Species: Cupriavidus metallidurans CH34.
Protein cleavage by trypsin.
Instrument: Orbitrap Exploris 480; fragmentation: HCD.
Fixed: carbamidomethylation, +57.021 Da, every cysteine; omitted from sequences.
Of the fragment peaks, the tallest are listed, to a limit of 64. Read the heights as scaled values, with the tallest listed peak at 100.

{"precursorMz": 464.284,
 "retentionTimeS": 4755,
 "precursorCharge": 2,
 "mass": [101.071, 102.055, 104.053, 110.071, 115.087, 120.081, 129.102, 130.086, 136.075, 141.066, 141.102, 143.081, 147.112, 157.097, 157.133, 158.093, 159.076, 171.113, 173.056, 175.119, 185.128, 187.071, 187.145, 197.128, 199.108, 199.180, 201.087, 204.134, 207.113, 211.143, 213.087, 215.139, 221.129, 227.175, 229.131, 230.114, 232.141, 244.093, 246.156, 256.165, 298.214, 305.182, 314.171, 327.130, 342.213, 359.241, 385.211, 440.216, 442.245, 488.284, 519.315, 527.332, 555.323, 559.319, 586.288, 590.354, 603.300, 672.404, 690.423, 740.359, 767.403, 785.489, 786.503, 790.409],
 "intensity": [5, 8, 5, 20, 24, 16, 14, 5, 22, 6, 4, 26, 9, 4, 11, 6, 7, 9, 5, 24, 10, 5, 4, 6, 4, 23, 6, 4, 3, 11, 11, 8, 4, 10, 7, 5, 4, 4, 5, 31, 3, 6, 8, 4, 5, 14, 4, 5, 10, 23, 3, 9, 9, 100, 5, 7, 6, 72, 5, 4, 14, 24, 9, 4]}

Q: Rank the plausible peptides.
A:
- AALLAELAR | 0.99

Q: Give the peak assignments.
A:
559.319	y5
672.404	y6
256.165	b3
143.081	b2
785.489	y7
115.087	a2
175.119	y1
488.284	y4
199.180	int. LL-CO
359.241	y3
157.133	int. AL-CO
185.128	int. AL
227.175	int. LL
102.055	imm E
314.171	int. LAE
229.131	y2-NH3
201.087	int. AE
158.093	y1-NH3
246.156	y2
342.213	y3-NH3
385.211	int. AELA
298.214	int. ALL

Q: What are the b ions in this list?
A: b2 and b3.

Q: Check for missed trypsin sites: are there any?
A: It has none.

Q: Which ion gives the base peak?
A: The peak at m/z 559.319 belongs to y5, i.e. the last 5 residues (AELAR), charge 1+.

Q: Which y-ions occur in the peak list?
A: y1, y2, y3, y4, y5, y6 and y7.